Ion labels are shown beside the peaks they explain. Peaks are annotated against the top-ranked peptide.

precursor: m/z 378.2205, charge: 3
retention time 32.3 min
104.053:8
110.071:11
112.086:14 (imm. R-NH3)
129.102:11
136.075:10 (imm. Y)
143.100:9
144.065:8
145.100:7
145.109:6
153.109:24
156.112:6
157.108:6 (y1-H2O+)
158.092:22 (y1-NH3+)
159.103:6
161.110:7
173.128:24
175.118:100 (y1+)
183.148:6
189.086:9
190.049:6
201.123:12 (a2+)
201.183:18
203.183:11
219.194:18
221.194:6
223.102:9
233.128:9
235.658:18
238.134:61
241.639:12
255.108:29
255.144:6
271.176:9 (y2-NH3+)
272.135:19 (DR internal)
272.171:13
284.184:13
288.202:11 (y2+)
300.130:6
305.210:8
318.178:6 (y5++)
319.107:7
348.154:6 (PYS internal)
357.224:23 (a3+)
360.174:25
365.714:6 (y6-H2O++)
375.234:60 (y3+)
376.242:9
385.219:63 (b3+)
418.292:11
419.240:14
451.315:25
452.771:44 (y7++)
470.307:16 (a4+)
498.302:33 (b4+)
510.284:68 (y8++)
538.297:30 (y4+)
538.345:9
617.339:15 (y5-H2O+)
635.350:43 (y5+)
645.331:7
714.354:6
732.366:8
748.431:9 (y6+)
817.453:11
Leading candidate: IDRLPYSIR, 99%
PTMs: none | Elemental formula: C51H85N15O14 | Cleavages seen: 8 of 8 | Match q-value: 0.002 | From protein: Aconitate hydratase (LOC123105863, A0A3B6KT79) | Protein's organism: Triticum aestivum | Order taken from the database: none

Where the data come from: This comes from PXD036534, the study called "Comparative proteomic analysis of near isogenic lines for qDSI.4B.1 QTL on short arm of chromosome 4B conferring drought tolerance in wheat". Sample species: Triticum aestivum. Sample details: strain: near-isogenic line pair qDSI.4B.1-8; material: flag leaf; time: 7 days after anthesis; fraction: 8. Digestion of the proteins employed trypsin. Source instrument: Q Exactive HF.